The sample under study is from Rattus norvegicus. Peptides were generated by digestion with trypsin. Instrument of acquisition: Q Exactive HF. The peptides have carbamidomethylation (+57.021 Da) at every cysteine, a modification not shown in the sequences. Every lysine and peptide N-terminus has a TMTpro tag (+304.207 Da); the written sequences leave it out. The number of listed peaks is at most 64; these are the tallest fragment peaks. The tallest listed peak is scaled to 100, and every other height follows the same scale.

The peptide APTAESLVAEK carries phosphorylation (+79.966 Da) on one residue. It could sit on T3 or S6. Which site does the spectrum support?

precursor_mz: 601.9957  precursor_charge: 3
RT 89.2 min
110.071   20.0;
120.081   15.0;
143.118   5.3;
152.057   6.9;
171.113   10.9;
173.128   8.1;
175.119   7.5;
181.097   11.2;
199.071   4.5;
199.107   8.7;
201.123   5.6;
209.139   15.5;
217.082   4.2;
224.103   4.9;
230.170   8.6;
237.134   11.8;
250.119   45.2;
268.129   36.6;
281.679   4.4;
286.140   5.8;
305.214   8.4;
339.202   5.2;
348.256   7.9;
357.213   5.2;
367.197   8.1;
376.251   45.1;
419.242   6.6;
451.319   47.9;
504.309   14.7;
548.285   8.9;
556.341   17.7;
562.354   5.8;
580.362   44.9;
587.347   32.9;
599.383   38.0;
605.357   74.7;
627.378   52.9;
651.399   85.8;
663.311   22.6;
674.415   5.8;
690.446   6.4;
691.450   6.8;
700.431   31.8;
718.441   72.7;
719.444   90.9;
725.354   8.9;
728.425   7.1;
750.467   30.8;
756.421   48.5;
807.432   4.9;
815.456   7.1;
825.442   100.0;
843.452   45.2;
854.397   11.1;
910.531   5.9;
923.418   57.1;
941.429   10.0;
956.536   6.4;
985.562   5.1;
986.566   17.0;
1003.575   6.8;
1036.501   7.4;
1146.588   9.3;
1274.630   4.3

The signal assigned to b4 at 725.354 and b5 at 854.397 is compatible with T3 and not with S6. Localized to T3: APT(ph)AESLVAEK.

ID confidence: high
Annotation:
y2-18^2+: 281.679
intact tag: 305.214
a1: 348.256
b1: 376.251
y1: 451.319
b3-98: 556.341
y2-18: 562.354
y2: 580.362
b4-98: 627.378
y3: 651.399
b4: 725.354
y4: 750.467
b5-98: 756.421
b6-98: 843.452
b5: 854.397
b6-18: 923.418
b6: 941.429
b7-98: 956.536
b7-18: 1036.501